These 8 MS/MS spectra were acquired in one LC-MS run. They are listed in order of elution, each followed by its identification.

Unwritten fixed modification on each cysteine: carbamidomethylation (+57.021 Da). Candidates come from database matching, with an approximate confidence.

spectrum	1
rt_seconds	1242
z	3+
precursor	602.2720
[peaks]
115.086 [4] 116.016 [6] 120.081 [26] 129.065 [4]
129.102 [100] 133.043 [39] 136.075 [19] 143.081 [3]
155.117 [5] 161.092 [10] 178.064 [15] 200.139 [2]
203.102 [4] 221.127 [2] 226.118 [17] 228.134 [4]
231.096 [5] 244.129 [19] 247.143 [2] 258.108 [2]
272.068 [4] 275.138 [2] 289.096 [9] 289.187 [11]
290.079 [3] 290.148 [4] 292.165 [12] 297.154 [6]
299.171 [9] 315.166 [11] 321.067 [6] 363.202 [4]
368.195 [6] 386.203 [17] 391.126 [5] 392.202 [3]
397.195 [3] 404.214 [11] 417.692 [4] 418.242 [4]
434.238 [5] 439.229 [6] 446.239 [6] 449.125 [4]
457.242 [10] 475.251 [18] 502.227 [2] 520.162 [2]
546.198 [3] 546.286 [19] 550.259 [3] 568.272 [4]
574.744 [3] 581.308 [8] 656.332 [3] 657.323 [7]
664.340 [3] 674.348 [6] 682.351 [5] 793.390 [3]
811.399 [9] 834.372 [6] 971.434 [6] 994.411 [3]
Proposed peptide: YKAAFTECCQAADKAA - very strong
Peak identities:
ion	m/z
imm. C(cam)	133.043
imm. F	120.081
y6	546.286
internal DK	244.129
imm. Y	136.075
y5	475.251
y4-H2O	386.203
b2	292.165
y3	289.187
y4	404.214
internal ADK	315.166
y5-H2O	457.242
y2	161.092
b7	811.399
internal CQ	289.096
b5	581.308
y7-NH3	657.323
internal CC	321.067
y8	834.372
y7	674.348
b8	971.434
b6	682.351
b4	434.238
internal TE	231.096
internal TEC	391.126
b3	363.202
internal KAAF	418.242
internal EC-H2O	272.068
internal TE-CO	203.102
internal AAF	290.148
internal CCQ	449.125
y8 2+	417.692
y7-H2O	656.332
b6-H2O	664.340
y2-H2O	143.081
internal EC	290.079
b7-H2O 2+	397.195
y9	994.411
b7-H2O	793.390
b2-NH3	275.138
internal AAD	258.108
internal CCQA	520.162
internal KA	200.139

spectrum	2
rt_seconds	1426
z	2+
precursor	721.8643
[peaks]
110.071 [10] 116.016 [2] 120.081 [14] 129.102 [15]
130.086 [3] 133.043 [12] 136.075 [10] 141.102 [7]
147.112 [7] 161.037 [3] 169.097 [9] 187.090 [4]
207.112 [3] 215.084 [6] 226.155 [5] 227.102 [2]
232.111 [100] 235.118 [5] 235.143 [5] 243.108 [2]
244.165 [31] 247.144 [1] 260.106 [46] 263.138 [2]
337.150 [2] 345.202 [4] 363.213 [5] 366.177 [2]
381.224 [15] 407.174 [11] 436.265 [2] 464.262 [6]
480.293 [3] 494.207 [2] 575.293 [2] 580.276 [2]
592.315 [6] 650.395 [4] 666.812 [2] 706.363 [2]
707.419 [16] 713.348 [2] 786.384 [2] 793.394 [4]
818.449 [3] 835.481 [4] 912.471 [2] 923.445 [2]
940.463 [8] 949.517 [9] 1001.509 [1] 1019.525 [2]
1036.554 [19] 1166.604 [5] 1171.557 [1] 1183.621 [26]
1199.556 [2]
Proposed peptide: CVFSNQGGLVHPK - very strong
Peak identities:
ion	m/z
a2	232.111
b2	260.106
y2	244.165
y11	1183.621
y10	1036.554
y7	707.419
y1-H2O	129.102
y3	381.224
imm. F	120.081
a1	133.043
b3	407.174
imm. H	110.071
y9	949.517
y1	147.112
y11 2+	592.315
y2-H2O	226.155
y11-NH3	1166.604
y3-H2O	363.213
internal HP	235.118
y8	835.481
y6	650.395
y8-NH3	818.449
y4	480.293
y1-NH3	130.086
y10-NH3	1019.525
b11	1199.556
b4	494.207
internal NQ	243.108
parent-NH3 2+	713.348
a11	1171.557
internal VF	247.144

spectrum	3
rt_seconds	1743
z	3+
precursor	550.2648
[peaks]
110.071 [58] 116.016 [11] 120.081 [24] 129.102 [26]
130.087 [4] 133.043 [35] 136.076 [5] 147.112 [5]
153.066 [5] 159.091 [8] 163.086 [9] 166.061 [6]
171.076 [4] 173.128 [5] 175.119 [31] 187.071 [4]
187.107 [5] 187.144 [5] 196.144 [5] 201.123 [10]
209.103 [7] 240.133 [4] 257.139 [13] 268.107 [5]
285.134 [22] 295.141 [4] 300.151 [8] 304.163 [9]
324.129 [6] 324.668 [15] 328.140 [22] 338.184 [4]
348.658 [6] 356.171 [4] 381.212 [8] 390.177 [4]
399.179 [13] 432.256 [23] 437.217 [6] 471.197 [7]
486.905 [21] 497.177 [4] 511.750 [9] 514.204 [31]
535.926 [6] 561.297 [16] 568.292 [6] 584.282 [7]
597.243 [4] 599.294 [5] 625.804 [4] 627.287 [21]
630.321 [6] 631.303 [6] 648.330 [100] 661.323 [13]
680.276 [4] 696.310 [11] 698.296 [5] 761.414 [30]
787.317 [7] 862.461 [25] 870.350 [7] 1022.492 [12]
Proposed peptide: [Carbamyl]-FHADICTLSEKER - very strong
Peak identities:
ion	m/z
y5	648.330
imm. H	110.071
imm. C(cam)	133.043
y1	175.119
b4	514.204
y6	761.414
y7	862.461
imm. F	120.081
y3	432.256
b2	328.140
b5	627.287
y12 3+	486.905
y4	561.297
y5 2+	324.668
y11 2+	661.323
b3	399.179
y8	1022.492
internal LS	201.123
y8 2+	511.750
a1	163.086
y2	304.163
y6 2+	381.212
b6	787.317
internal HA	209.103
b7-H2O	870.350
y9 2+	568.292
y5-NH3	631.303
internal HAD	324.129
y5-H2O	630.321
internal LS-CO	173.128
a5	599.294
y10 2+	625.804
internal AD	187.071

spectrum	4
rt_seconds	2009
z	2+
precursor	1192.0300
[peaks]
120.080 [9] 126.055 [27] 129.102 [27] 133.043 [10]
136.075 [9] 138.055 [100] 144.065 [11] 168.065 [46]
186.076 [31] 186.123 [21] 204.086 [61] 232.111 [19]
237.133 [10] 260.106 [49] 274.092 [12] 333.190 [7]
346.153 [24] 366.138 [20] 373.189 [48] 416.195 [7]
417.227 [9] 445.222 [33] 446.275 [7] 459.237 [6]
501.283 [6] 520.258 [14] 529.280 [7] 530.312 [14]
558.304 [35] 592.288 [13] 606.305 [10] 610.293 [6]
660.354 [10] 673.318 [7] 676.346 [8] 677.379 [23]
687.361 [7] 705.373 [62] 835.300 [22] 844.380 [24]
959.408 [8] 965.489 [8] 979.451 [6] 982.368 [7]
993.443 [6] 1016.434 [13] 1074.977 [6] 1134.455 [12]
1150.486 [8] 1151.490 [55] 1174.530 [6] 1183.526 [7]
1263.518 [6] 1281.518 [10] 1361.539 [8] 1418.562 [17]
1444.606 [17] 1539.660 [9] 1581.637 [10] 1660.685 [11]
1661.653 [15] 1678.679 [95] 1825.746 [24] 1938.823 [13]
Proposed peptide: GKCVLFPYGGCQGN[Deamidated]GNKFYSE - very strong
Peak identities:
ion	m/z
y15	1678.679
b6	705.373
internal CVL	373.189
b5	558.304
b4	445.222
y16	1825.746
b3	346.153
y7	844.380
a6	677.379
b2	186.123
y13	1418.562
y15-NH3	1661.653
a5	530.312
internal CVLF	520.258
y9	1016.434
y17	1938.823
imm. C(cam)	133.043
y14	1581.637
b14	1539.660
a4	417.227
imm. F	120.080
imm. Y	136.075
b8	965.489
y12	1361.539
y8	959.408
y5	673.318
b6-H2O	687.361
b18 2+	993.443
internal KCVL	501.283
b19 2+	1074.977

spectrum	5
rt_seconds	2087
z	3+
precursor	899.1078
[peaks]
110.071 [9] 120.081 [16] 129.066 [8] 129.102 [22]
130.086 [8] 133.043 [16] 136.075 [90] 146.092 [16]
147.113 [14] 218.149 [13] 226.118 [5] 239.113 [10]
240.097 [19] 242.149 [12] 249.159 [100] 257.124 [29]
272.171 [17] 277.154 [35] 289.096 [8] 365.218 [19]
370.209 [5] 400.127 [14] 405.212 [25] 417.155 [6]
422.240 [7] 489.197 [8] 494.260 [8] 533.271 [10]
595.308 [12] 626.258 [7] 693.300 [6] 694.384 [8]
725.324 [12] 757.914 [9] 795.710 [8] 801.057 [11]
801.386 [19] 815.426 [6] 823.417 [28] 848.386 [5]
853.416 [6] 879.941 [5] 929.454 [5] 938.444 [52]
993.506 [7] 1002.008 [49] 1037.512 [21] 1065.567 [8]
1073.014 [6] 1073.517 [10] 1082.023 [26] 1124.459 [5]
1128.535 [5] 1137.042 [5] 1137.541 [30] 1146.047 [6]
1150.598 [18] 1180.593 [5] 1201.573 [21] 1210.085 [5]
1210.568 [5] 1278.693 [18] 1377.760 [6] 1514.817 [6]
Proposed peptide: YLQQCPFEDHVKLVN[Deamidated]EVTEFAK - very strong
Peak identities:
ion	m/z
a2	249.159
imm. Y	136.075
y8	938.444
y17 2+	1002.008
b2	277.154
y19-NH3 2+	1137.541
internal QQ	257.124
y7	823.417
y18 2+	1082.023
b3	405.212
y1-H2O	129.102
y20-NH3 2+	1201.573
y9	1037.512
y3	365.218
y11	1278.693
y10	1150.598
imm. F	120.081
imm. C(cam)	133.043
y1	147.113
y2	218.149
internal PFEDHV	725.324
internal LQ	242.149
y5	595.308
b4	533.271
y18-NH3 2+	1073.517
imm. H	110.071
y13 2+	757.914
y4	494.260
internal QC	289.096
internal PFED	489.197
y1-NH3	130.086
internal PFEDH	626.258
y19 2+	1146.047
y13	1514.817
internal QQC	417.155
y18-H2O 2+	1073.014
y14 2+	815.426
y12	1377.760
b5	693.300
y15 2+	879.941
y20 2+	1210.085
y19-H2O 2+	1137.042
internal LQQ	370.209

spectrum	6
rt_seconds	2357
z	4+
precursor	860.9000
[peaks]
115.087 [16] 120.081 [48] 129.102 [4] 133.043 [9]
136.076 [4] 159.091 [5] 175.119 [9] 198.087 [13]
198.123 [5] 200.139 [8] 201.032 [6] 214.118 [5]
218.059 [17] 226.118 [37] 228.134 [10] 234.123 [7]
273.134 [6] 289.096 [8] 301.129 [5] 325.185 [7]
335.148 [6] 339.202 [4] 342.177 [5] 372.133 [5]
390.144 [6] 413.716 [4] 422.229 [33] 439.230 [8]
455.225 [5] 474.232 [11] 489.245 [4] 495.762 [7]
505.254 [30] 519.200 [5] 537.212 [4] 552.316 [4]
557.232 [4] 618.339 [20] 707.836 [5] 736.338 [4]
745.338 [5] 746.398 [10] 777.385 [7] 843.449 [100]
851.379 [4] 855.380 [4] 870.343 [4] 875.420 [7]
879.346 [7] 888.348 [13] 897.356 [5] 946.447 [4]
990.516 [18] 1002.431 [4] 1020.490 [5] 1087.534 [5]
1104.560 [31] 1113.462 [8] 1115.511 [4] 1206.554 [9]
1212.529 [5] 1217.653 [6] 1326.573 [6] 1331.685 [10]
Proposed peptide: GCATFCSLPNDKEGSCPQVNINFPQLGLCR isolated at M+1 - strong
Peak identities:
ion	m/z
y7	843.449
imm. F	120.081
internal PQ	226.118
y7 2+	422.229
y9	1104.560
y4	505.254
y5	618.339
y8	990.516
b2	218.059
internal QV	228.134
y6	746.398
y11	1331.685
y1	175.119
imm. C(cam)	133.043
b3	289.096
internal QV-CO	200.139
internal PQVN	439.230
internal LPN	325.185
y8 2+	495.762
b8-H2O	879.346
y2	335.148
b4	390.144
y10	1217.653
b8	897.356
b5-H2O	519.200
internal PQ-CO	198.123
y9-NH3	1087.534
internal VN	214.118
internal QVN	342.177
b4-H2O	372.133
internal PNDK	455.225
internal PQL	339.202
b5	537.212
y7-NH3 2+	413.716
internal NINF	489.245
internal PQVNI	552.316

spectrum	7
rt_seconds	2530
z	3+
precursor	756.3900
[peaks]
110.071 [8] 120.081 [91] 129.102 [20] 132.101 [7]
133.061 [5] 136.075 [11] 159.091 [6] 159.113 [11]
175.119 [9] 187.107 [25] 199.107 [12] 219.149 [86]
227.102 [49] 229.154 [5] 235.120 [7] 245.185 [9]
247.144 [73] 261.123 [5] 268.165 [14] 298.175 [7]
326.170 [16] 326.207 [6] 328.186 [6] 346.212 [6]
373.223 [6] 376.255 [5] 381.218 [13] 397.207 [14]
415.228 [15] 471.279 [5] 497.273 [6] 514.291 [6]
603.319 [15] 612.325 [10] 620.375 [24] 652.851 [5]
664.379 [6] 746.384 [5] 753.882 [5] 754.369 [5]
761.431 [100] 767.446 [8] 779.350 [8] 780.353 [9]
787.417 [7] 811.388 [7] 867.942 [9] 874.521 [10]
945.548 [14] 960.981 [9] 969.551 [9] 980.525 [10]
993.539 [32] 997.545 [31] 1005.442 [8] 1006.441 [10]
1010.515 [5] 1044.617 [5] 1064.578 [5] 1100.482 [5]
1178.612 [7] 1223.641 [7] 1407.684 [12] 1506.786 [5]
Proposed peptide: VFVSVLDVNDNAPEFPFKTK isolated at M+1 - strong
Peak identities:
ion	m/z
imm. F	120.081
a2	219.149
b2	247.144
internal PE	227.102
y8	993.539
internal VS	187.107
y5	620.375
y1-H2O	129.102
b4-H2O	415.228
internal PE-CO	199.107
y12	1407.684
internal VS-CO	159.113
y15 2+	867.942
y17 2+	960.981
y6	767.446
y10	1178.612
y14 2+	811.388
b3	346.212
internal PFK	373.223
y8 2+	497.273
internal VLD	328.186
internal PEFPFK	746.384
y9	1064.578
y3	376.255
y13 2+	753.882
y18 2+	1010.515
Probable second peptide in the scan: QLYRPEPLPEVALPGSFVVR (3+, m/z 756.42): y1 175.119, y6 664.379, y7 761.431, y9 945.548, b8 997.545, y10 1044.617, b10 1223.641

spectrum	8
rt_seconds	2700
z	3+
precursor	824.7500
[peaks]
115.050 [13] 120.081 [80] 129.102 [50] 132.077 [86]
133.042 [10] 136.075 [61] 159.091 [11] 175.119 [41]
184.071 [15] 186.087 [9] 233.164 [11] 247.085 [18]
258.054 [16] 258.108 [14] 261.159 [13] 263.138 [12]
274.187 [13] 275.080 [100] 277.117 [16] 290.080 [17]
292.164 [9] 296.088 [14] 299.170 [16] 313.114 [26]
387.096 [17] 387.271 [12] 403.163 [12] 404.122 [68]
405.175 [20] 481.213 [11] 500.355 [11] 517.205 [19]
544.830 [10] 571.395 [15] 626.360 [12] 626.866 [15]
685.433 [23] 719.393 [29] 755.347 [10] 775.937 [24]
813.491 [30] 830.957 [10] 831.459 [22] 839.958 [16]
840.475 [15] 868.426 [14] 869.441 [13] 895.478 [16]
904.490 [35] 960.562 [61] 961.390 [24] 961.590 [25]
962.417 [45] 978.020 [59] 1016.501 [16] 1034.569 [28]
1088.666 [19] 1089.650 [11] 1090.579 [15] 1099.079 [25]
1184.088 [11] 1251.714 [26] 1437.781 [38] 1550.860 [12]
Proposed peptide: NCELFEQLGEYKFQNALLVR isolated at M+1 - strong
Peak identities:
ion	m/z
b2	275.080
imm. F	120.081
b3	404.122
imm. Y	136.075
y8	960.562
y16 2+	978.020
y1	175.119
y12	1437.781
y15 2+	904.490
y7	813.491
y12 2+	719.393
y17 2+	1034.569
y10	1251.714
y18 2+	1099.079
y13 2+	775.937
y6	685.433
y14-NH3 2+	831.459
internal FEQ	405.175
y9	1088.666
b4	517.205
a2	247.085
internal CE	290.080
b3-NH3	387.096
internal FE	277.117
y14 2+	839.958
b2-NH3	258.054
y15-H2O 2+	895.478
internal QLG	299.170
y5	571.395
y10 2+ isotope	626.866
y18-NH3 2+	1090.579
internal EQ	258.108
y2	274.187
internal LF	261.159
y13	1550.860
y10 2+	626.360
y3	387.271
internal CEL	403.163
internal LF-CO	233.164
y4	500.355
y9 2+	544.830
imm. C(cam)	133.042
y14-H2O 2+	830.957
internal NA	186.087
internal YK	292.164

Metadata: Material from Homo sapiens was analysed. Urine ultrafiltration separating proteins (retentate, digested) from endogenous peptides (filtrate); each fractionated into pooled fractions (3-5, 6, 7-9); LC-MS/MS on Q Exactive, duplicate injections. Conditions of this sample: material: urine; clinical group: healthy; extract: protein fraction (ultrafiltration retentate, digested); fraction: fraction 6; method: LC-MS/MS, Q Exactive. Which fragmentation method? HCD.